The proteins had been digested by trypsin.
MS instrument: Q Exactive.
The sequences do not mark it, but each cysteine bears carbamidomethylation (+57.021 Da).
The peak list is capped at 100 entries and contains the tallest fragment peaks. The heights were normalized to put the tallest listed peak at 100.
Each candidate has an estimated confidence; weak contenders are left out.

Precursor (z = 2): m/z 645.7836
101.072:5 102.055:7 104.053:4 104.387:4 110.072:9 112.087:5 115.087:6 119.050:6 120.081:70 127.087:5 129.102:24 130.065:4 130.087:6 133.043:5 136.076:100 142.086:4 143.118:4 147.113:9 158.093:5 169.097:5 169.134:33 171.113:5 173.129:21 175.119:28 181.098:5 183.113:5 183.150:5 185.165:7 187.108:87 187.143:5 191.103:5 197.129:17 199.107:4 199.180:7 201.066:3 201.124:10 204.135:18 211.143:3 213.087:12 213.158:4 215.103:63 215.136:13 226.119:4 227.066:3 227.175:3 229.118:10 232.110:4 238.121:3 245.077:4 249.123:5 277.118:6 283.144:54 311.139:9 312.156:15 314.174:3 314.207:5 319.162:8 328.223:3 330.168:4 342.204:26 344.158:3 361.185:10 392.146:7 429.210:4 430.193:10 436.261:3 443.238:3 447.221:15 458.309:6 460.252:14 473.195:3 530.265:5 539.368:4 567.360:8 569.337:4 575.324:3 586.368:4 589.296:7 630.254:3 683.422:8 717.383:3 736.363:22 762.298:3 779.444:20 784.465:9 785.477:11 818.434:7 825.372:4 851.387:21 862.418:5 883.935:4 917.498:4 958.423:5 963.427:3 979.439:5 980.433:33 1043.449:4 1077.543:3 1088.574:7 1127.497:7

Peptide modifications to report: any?
None.

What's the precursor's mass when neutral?
Neutral mass: 1289.553 Da; formula: (m/z − 1.00728) × 2.

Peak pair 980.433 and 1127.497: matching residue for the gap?
Here the gap is 147.064, a match for phenylalanine (F) with its residue mass of 147.068.

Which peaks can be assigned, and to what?
immonium Y = 136.08, immonium F = 120.08, a2 = 283.14, y8 = 980.43, y1 = 175.12, y6 = 736.36, y7 = 851.39, y4 = 460.25, y3 = 361.19, b2 = 311.14, y9 = 1127.50, y5 = 589.30, FED internal = 392.15, immonium E = 102.06, y1-NH3 = 158.09, immonium R-NH3 = 112.09, y3-NH3 = 344.16

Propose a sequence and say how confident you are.
YFEDFEVGER (prob. 99%)

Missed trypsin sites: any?
There are none.